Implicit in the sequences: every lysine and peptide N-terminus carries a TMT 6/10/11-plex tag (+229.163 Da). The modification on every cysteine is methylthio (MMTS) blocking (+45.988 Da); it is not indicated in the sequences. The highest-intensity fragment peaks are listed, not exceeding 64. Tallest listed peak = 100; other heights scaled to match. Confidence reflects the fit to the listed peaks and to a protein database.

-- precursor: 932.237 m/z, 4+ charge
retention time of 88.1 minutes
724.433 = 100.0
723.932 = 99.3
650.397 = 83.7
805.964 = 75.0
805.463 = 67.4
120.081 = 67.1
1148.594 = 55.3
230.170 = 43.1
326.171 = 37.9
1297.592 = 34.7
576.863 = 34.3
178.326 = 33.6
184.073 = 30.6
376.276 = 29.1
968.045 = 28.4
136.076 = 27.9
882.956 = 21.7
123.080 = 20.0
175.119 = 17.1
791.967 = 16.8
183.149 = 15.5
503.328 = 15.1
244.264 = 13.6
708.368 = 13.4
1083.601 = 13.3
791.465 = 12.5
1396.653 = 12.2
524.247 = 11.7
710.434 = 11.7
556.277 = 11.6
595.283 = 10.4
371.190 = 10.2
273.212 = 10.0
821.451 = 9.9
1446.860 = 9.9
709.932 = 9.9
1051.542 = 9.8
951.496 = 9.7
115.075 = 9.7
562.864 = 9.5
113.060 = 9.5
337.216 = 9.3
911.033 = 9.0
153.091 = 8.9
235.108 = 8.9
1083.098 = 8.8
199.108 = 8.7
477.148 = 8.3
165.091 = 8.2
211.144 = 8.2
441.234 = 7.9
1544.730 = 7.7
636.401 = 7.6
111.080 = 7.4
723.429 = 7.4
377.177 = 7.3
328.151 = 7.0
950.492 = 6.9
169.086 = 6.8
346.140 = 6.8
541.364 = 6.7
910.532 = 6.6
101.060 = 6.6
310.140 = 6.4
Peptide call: GKYVVFFFYPLDFTFVCPTEIIAFSDR - confident
Modifications: only the fixed ones | Chemical formula: C176[13C]8H263N33[15N]2O43S2 | Calculated mass: 3724.9120 Da | Matched intensity: 74% | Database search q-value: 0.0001 | Protein: Peroxiredoxin-1 (Prdx1, P35700) | Location: 36-62 | Order taken from the database: G1-V5, P10-L11, F13-F15, S25-D26
Ion assignments: 175.119 -> y1, 377.177 -> y3, 524.247 -> y4, 595.283 -> y5, 708.368 -> y6, 821.451 -> y7, 950.492 -> y8, 1051.542 -> y9, 1148.594 -> y10, 1297.592 -> y11, 1396.653 -> y12, 503.328 -> b5^2+, 576.863 -> b6^2+, 650.397 -> b7^2+, 1446.860 -> b8, 723.932 -> b8^2+, 805.463 -> b9^2+, 910.532 -> b11^2+, 968.045 -> b12^2+, 1083.098 -> b14-H2O^2+, 183.149 -> internal-PL-CO, 199.108 -> internal-PT, 211.144 -> internal-PL, 235.108 -> internal-FS, 310.140 -> internal-PTE-H2O, 326.171 -> internal-PLD, 328.151 -> internal-PTE, 441.234 -> internal-PTEI, 477.148 -> internal-CPTE, 120.081 -> imm(F), 136.076 -> imm(Y), 230.170 -> cleaved tag, 724.433 -> b8^2+ 13C, 805.964 -> b9^2+ 13C, 911.033 -> b11^2+ 13C, 1083.601 -> b14-H2O^2+ 13C

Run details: Origin (species): Mus musculus. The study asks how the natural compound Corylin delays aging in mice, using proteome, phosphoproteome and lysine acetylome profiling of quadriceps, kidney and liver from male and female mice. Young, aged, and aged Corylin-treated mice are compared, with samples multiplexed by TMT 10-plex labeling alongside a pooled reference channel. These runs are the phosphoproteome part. The digestion used trypsin. Acquisition instrument: Orbitrap Fusion Lumos.